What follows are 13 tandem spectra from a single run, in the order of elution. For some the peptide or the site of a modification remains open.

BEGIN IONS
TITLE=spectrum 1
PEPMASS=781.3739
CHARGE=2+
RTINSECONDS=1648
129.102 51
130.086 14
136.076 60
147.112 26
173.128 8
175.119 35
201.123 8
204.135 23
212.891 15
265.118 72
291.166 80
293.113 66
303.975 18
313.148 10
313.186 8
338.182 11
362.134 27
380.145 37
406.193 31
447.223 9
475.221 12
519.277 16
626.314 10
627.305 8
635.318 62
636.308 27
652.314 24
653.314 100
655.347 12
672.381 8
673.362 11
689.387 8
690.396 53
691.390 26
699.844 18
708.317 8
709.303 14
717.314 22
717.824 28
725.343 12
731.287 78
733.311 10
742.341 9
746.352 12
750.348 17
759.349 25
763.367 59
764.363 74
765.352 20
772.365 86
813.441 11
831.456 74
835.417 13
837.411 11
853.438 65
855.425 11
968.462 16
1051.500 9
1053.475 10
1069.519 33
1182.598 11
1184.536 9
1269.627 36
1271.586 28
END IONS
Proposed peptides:
1) YESLTDPSKLDSGK + a sodium ion in place of a proton (+21.982 Da) (site open), 90%
Fragment ions: p-H2O++ at 772.37, y3 at 291.17, b6 at 731.29, y8 at 831.46, a2 at 265.12, b2 at 293.11, y12++ at 635.32, imm. Y at 136.08, y1-H2O at 129.10, b3 at 380.15, y12 at 1269.63, y10 at 1069.52, y4 at 406.19, b11 at 1271.59, b3-H2O at 362.13, y1 at 147.11, y2 at 204.14, y13++ at 699.84, y9 at 968.46, y5 at 519.28, y1-NH3 at 130.09, b4-H2O at 475.22, y11 at 1182.60, y8-H2O at 813.44, y12-H2O++ at 626.31, y10-H2O at 1051.50, internal SL at 201.12, b13++ at 708.32, internal SL-CO at 173.13, internal PSK at 313.19

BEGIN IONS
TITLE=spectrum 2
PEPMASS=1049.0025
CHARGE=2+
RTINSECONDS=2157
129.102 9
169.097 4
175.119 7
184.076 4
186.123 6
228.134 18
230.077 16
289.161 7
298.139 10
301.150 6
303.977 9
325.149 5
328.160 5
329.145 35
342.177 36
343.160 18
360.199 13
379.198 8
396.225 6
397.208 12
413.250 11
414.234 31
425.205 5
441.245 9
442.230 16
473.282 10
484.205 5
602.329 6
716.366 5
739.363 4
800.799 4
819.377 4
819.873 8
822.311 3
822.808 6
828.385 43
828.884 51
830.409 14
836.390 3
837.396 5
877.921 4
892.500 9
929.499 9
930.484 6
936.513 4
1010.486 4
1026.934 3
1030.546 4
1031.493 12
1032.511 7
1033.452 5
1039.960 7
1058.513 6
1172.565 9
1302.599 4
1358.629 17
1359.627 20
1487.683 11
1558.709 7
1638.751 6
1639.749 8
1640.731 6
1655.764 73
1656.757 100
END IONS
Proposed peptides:
1) INN(+0.98)VPAEGENEVNNELANR, 70%
2) IN(+0.98)NVPAEGENEVNNELANR, 15%
3) INNVPAEGENEVNNELANR as its M+1 isotope, 5%
Fragment ions for the leading candidate: y15 isotope at 1656.76, y15 at 1655.76, y15++ isotope at 828.88, y15++ at 828.39, internal NN(+0.98)V at 329.15, a4 at 414.23, y12 isotope at 1359.63, b3 at 343.16, b2 at 228.13, y12 at 1358.63, b4 at 442.23, y7 at 830.41, y3 at 360.20, internal VPAE at 397.21, y13 at 1487.68, y4 at 473.28, internal PAE at 298.14, y10 at 1172.57, y15-NH3++ at 819.87, y1 at 175.12, y14 at 1558.71, y2 at 289.16, y5 at 602.33, y9 at 1058.51, internal VNN at 328.16, internal PAEGE at 484.21, b3-H2O at 325.15, y6 at 716.37, b4-NH3 at 425.21, y16++ at 877.92, y15-H2O++ at 819.38, b7 at 739.36

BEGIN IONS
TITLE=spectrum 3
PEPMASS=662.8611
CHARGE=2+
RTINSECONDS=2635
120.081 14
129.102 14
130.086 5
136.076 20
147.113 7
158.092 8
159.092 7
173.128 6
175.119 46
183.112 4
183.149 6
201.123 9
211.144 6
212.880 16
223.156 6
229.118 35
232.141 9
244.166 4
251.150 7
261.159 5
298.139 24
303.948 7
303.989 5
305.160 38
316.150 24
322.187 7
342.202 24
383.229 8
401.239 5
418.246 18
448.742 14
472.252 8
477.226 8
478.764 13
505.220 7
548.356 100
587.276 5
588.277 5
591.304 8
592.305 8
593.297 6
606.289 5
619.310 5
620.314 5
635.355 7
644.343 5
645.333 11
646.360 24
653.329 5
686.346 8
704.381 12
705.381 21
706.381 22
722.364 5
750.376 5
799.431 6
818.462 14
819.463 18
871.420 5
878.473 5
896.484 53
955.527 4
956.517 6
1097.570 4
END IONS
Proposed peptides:
1) LDSLPLVDTHSK, 99%
Fragment ions: y8 at 896.48, b2 at 229.12, b3-H2O at 298.14, b3 at 316.15, y8++ at 448.74, y1-H2O at 129.10, a2 at 201.12, y6 at 686.35, y4 at 472.25, y1 at 147.11, y7 at 799.43, y1-NH3 at 130.09, y5 at 587.28, y8-H2O at 878.47

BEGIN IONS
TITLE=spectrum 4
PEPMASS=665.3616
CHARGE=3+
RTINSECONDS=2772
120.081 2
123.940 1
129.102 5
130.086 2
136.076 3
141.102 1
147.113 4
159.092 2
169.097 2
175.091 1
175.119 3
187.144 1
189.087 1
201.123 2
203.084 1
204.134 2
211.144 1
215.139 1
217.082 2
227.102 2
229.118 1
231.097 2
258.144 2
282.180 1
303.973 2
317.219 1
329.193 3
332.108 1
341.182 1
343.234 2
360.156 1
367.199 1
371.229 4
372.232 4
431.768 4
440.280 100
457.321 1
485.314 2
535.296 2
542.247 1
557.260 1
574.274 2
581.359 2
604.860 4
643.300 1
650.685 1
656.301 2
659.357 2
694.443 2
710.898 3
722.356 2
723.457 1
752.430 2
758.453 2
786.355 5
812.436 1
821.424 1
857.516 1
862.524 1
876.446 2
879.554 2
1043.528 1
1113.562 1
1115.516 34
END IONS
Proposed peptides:
1) MATNRPDTLDPALLRPGR, 90%
Fragment ions: y8++ at 440.28, b10 at 1115.52, b7 at 786.36, y8-NH3++ at 431.77, y11++ at 604.86, y13++ at 710.90, y3 at 329.19, y1 at 175.12, internal DT at 217.08, internal LD-CO at 201.12, internal PA at 169.10, b5 at 574.27, p-H2O+++ at 659.36, y8 at 879.55, a2 at 175.09, y8-NH3 at 862.52, internal TL-CO at 187.14, internal DT-CO at 189.09, internal LD at 229.12, b2 at 203.08, internal PAL at 282.18, internal TL at 215.14, internal PDTLD at 542.25, internal PA-CO at 141.10

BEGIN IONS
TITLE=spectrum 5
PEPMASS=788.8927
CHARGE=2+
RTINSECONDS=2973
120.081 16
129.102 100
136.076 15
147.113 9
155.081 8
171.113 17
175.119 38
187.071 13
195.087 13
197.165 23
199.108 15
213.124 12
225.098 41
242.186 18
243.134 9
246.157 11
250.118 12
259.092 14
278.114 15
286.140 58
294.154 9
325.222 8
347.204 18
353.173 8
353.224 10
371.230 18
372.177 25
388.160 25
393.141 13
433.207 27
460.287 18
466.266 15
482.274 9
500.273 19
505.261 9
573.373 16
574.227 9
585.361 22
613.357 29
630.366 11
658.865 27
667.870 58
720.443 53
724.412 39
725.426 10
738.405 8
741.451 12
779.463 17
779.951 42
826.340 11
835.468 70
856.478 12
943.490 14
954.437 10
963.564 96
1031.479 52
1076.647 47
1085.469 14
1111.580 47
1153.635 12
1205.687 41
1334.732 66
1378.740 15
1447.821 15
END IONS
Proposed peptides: unassigned

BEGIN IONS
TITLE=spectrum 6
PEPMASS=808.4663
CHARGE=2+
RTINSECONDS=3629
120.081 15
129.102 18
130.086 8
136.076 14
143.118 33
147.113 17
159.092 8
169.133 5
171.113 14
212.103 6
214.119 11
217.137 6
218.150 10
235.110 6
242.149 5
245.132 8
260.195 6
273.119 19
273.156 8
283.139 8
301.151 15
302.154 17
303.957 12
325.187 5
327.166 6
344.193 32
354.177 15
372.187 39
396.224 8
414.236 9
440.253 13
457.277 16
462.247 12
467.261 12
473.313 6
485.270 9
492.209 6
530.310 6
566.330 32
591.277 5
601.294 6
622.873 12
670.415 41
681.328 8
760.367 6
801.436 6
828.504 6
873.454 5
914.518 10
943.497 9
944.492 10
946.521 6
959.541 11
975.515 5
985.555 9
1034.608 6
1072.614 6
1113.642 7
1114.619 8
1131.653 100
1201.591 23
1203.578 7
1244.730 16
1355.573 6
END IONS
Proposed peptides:
1) ASGGVLPNIHPELLAK, 90%
Fragment ions: y10 at 1131.65, y6 at 670.42, b5 at 372.19, y10++ at 566.33, a5 at 344.19, b4 at 273.12, y1-H2O at 129.10, y1 at 147.11, y11 at 1244.73, a6 at 457.28, b5-H2O at 354.18, internal SGGV at 301.15, b6-H2O at 467.26, internal PNIH at 462.25, y11++ at 622.87, internal GGV at 214.12, y2 at 218.15, b6 at 485.27, y10-NH3 at 1114.62, y1-NH3 at 130.09, y10-H2O at 1113.64, b10 at 946.52, y9 at 1034.61, internal PN at 212.10, internal LPN at 325.19

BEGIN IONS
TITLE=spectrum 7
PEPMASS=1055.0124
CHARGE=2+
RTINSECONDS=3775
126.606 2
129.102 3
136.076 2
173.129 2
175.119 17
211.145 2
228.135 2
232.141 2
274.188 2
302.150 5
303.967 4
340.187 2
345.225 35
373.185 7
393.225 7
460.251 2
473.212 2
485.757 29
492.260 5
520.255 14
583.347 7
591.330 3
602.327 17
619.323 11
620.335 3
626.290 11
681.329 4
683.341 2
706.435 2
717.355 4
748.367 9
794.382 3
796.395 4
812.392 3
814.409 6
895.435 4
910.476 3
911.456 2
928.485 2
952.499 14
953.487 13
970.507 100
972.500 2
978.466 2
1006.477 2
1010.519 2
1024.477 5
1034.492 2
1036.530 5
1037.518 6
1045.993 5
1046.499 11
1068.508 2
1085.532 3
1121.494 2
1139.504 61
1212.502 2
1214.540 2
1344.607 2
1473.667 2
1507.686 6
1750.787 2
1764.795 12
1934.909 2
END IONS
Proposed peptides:
1) PGFAFVEFEDPRDAADAVR, 99%
Fragment ions: y9 at 970.51, b10 at 1139.50, y3 at 345.23, y9++ at 485.76, y1 at 175.12, y6 at 602.33, y9-H2O at 952.50, b5 at 520.26, y9-NH3 at 953.49, b16 at 1764.80, p-NH3++ at 1046.50, b6 at 619.32, internal PRDAAD at 626.29, b7 at 748.37, b4 at 373.19, b13 at 1507.69, p-H2O++ at 1045.99, a5 at 492.26, b3 at 302.15, b9 at 1024.48, y7 at 717.36, b8 at 895.44, y12++ at 681.33, a6 at 591.33, y10 at 1085.53, b18 at 1934.91, y13-NH3 at 1473.67, y4 at 460.25, b10-H2O at 1121.49, y10-NH3 at 1068.51, y2 at 274.19, y12-NH3 at 1344.61, y18++ at 1006.48

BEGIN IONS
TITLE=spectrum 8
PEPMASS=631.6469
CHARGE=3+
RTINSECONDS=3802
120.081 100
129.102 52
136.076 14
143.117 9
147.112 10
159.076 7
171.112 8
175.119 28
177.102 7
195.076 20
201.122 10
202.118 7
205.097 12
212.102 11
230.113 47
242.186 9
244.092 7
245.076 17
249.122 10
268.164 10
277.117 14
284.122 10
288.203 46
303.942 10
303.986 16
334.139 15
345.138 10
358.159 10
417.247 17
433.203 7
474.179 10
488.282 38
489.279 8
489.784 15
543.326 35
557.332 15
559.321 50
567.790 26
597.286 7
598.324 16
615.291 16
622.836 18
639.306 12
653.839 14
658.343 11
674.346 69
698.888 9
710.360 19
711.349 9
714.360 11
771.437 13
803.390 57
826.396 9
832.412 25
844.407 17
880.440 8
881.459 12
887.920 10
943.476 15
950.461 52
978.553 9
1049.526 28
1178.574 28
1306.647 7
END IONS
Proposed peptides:
1) TQDELKEVFEDAAEIR, 99%
Fragment ions: imm. F at 120.08, y6 at 674.35, y7 at 803.39, y8 at 950.46, y5 at 559.32, b2 at 230.11, y2 at 288.20, y4 at 488.28, y10 at 1178.57, y9 at 1049.53, y1 at 175.12, y14++ at 832.41, internal DE at 245.08, b7 at 844.41, y3 at 417.25, b8 at 943.48, internal FE at 277.12, y11++ at 653.84, b2-H2O at 212.10, internal DEL at 358.16, internal FE-CO at 249.12, b4 at 474.18, y15-NH3++ at 887.92, b3 at 345.14, b7-H2O at 826.40, internal LK at 242.19, y11 at 1306.65, internal QD at 244.09, a2 at 202.12

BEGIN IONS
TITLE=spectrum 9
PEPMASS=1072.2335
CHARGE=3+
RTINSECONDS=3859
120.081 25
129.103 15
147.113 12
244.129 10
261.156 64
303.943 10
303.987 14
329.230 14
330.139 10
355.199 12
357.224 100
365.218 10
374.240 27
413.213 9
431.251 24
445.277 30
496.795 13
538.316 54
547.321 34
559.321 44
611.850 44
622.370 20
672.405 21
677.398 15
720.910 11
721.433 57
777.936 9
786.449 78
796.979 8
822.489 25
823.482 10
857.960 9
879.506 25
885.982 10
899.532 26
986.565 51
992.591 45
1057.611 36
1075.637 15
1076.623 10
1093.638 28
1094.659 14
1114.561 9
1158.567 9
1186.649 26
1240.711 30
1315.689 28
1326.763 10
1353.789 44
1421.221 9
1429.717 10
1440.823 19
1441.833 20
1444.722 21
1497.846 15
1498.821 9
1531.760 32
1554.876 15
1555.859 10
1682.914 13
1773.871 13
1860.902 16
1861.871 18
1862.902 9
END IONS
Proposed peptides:
1) RTVPPAVTGITFLSGGQSEEEASINLNAINK as its M+1 isotope, 90%
Fragment ions: b3 at 357.22, y7 at 786.45, y2 at 261.16, b7 at 721.43, b11-H2O++ at 538.32, y9 at 986.57, b10 at 992.59, b12-H2O++ at 611.85, b13 at 1353.79, y5 at 559.32, y10 at 1057.61, b11++ at 547.32, y14 at 1531.76, y4 at 445.28, b12 at 1240.71, b11 at 1093.64, y12 at 1315.69, y3 at 374.24, y11 at 1186.65, y8 at 899.53, b9 at 879.51, b8 at 822.49, imm. F at 120.08, b9-H2O++ at 431.25, y6 at 672.41, y13 at 1444.72, b14 isotope at 1441.83, b6 at 622.37, b14 at 1440.82, y18 at 1860.90, b13++ at 677.40, y1-H2O at 129.10, b11-H2O at 1075.64, b16 at 1554.88, b15 at 1497.85, a3 at 329.23, b10++ at 496.80, b17 at 1682.91, y17 at 1773.87, y1 at 147.11, b14++ at 720.91, y2-NH3 at 244.13, b11-NH3 at 1076.62, internal SGGQ at 330.14, internal VPPA at 365.22, b22++ at 1114.56, b16++ at 777.94, internal NLNA at 413.21

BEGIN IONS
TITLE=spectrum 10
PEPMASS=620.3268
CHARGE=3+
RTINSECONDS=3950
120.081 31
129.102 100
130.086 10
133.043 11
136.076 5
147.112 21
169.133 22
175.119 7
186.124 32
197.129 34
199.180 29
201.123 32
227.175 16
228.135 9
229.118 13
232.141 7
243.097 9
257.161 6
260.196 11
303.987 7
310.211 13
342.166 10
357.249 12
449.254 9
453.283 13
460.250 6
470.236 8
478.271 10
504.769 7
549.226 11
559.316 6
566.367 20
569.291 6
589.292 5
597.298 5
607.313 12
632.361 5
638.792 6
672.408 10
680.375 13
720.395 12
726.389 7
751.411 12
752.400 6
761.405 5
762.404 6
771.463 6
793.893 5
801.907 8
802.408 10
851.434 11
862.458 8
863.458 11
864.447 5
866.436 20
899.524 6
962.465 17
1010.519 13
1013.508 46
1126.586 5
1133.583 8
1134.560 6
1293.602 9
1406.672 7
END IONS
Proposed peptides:
1) AGKPVIC(+57.02)AT(-18.01)QMLESMIK, 85%
Fragment ions: y1-H2O at 129.10, b3-H2O++ at 120.08, y1 at 147.11, b6 at 566.37, y8-NH3 at 962.47, b5 at 453.28, internal PVI at 310.21, y5 at 607.31, y6 at 720.40, imm. C(cam) at 133.04, b9-NH3 at 863.46, y7 at 851.43, y2 at 260.20, y4 at 478.27, y14++ isotope at 802.41, y1-NH3 at 130.09, y11 at 1293.60, y14++ at 801.91, b9-H2O at 862.46, y10 at 1133.58, b7 at 726.39, y12 at 1406.67, b10++ at 504.77, y11-NH3++ at 638.79, b3 at 257.16

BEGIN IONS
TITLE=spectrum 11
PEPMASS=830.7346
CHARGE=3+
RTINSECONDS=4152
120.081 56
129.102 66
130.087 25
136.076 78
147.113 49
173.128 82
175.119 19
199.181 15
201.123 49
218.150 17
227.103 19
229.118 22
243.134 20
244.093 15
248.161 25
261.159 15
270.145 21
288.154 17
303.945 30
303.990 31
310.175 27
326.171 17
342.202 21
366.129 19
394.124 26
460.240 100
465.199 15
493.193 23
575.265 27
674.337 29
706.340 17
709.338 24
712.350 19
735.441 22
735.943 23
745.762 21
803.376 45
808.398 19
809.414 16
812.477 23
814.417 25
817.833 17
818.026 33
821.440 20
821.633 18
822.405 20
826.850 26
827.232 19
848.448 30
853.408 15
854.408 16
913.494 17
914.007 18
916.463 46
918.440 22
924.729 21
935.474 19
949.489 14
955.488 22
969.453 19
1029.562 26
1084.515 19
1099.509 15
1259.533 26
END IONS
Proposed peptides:
1) DN(+0.98)YVPEVSALDQEIIEVDPDTK, 85%
Fragment ions: y4 at 460.24, imm. Y at 136.08, y1-H2O at 129.10, y1 at 147.11, y8 at 916.46, y7 at 803.38, y6 at 674.34, y5 at 575.27, b3 at 394.12, y2 at 248.16, y1-NH3 at 130.09, b4 at 493.19, internal IEV at 342.20, a3 at 366.13, internal VPE at 326.17, a4 at 465.20

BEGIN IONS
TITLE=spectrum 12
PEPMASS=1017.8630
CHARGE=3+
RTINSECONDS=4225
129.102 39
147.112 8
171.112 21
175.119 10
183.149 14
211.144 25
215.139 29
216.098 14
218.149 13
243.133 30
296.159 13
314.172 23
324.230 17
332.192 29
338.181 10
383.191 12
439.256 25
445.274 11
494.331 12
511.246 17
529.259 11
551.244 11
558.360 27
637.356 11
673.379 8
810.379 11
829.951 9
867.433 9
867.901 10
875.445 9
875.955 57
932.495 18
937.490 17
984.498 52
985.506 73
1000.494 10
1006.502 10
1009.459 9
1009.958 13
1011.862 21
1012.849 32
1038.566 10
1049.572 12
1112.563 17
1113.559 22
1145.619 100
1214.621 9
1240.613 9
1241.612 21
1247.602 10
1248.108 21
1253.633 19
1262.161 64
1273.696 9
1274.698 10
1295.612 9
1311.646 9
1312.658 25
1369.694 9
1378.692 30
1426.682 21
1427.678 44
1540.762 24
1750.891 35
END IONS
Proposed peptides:
1) ELASQPDVDGFLVGGASLKPEFVDIINAK and a sodium ion in place of a proton (+21.982 Da), position not fixed by the fragments, 40%
Fragment ions: y10 at 1145.62, y24++ at 1262.16, y1-H2O at 129.10, b2 at 243.13, a2 at 215.14, y3 at 332.19, y5 at 558.36, b3 at 314.17, b24++ isotope at 1248.11, p-H2O+++ at 1011.86, y24-NH3++ at 1253.63, b5-H2O at 511.25, internal GAS at 216.10, b3-H2O at 296.16, y2 at 218.15, b4-H2O at 383.19, y11++ at 637.36, b5 at 529.26, y4 at 445.27, b24++ at 1247.60, y11 isotope at 1274.70, y11 at 1273.70, y26++ at 1369.69, y16++ at 829.95, y1 at 147.11, y6 at 673.38

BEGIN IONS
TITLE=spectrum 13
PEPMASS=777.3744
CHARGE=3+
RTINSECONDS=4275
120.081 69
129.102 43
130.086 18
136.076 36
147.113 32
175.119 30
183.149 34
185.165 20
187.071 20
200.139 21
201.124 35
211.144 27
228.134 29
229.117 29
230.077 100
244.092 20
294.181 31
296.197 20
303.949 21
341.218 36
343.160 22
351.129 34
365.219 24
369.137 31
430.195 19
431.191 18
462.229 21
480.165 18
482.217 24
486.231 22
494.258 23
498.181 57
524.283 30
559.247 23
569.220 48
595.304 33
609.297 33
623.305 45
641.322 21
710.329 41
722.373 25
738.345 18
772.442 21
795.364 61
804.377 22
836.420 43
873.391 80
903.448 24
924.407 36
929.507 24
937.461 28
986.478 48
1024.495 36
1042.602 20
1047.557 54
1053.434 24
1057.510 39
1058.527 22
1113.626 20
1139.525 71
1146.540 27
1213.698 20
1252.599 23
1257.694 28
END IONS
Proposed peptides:
1) NN(+0.98)LSFIETSALDSTNVEEAFK, 60%
2) N(+0.98)NLSFIETSALDSTNVEEAFK, 40%
Localization is not certain.
Fragment ions for the leading candidate: b2 at 230.08, y10 at 1139.53, imm. F at 120.08, y5 at 623.31, y7 at 836.42, y1-H2O at 129.10, y9 at 1024.50, y1 at 147.11, y2 at 294.18, y8 at 937.46, y6 at 722.37, y3 at 365.22, b5-H2O at 559.25, y11 at 1252.60, y4 at 494.26, b3 at 343.16, b4 at 430.20, y1-NH3 at 130.09

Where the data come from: Biological source: Homo sapiens. Recorded for this sample: strain: RD cell line; EV-A71 strain H; material: cells; medium: DMEM with 2% FBS; treatment: EV-A71 infection + vehicle (PBS); dose: MOI 0.01; time: 24 h. The digest was prepared with trypsin. Instrument used: Q Exactive HF. Fragmentation used: HCD.